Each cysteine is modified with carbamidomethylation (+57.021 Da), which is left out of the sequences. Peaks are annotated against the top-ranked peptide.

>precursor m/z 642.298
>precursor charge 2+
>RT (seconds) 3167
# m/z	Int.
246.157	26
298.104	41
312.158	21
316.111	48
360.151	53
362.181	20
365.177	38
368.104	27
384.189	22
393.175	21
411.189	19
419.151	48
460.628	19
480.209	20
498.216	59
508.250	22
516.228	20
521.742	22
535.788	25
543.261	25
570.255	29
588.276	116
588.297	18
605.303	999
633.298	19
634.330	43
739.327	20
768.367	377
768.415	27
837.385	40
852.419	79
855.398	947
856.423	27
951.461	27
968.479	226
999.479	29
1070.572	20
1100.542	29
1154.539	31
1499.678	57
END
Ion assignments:
y2: 246.157
y4: 508.250
y5: 605.303
y6: 768.367
y7: 855.398
y8: 968.479
y10: 1154.539
b3: 316.111
b5: 516.228
y5-NH3: 588.276
y7-H2O: 837.385
y8-NH3: 951.461
b3-H2O: 298.104
b4-H2O: 411.189
b5-H2O: 498.216
parent-H2O^2: 633.298
Candidate: EGELSYPFDAR - confident
Modified residues: none
Monoisotopic mass: 1282.5830 Da
Intensity explained: 80%

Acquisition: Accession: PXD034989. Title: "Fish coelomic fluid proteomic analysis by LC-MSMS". Whole fluids stacked on NuPAGE gel and in-gel trypsin digested; HPLC fractions digested in solution. nanoLC on Aurora C18 column with 120 min (fluids) or 40 min (fractions) gradient, timsTOF Pro PASEF DDA. The protein sample was treated with trypsin for digestion. Source instrument: timsTOF Pro.